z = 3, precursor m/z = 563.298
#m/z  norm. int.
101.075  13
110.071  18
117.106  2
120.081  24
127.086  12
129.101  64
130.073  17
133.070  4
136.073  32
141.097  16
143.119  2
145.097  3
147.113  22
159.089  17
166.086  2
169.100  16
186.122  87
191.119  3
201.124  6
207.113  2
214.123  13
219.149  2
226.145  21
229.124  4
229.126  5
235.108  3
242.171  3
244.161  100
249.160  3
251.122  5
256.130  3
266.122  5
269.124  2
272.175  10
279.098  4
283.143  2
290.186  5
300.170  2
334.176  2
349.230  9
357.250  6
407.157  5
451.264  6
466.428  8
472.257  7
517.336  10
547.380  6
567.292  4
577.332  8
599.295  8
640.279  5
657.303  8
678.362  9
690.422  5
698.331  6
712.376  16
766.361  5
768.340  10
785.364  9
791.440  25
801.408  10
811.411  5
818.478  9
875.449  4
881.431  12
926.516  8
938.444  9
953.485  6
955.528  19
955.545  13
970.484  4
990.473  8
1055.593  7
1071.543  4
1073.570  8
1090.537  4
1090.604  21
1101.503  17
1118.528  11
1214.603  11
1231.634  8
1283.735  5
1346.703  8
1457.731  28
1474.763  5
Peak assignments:
m/z 147.113: y(1)
m/z 244.161: y(2)
m/z 357.250: y(3)
m/z 577.332: y(5)
m/z 690.422: y(6)
m/z 818.478: y(7)
m/z 955.528: y(8)
m/z 1346.703: y(11)
m/z 1474.763: y(12)
m/z 129.101: y(1)-H2O
m/z 1457.731: y(12)-NH3
m/z 186.122: a(2)
m/z 334.176: internal-LGY
m/z 407.157: internal-QDY
m/z 110.071: H immonium
m/z 136.073: Y immonium
Interpretation: NVQDYIHQLGYIPK (99%)
Modifications: none | Formula: C78H118N20O22 | Bond coverage: 9 of 13 | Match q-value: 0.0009 | Measured neutral mass: 1686.872 Da

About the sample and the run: The protein sample was treated with trypsin for digestion.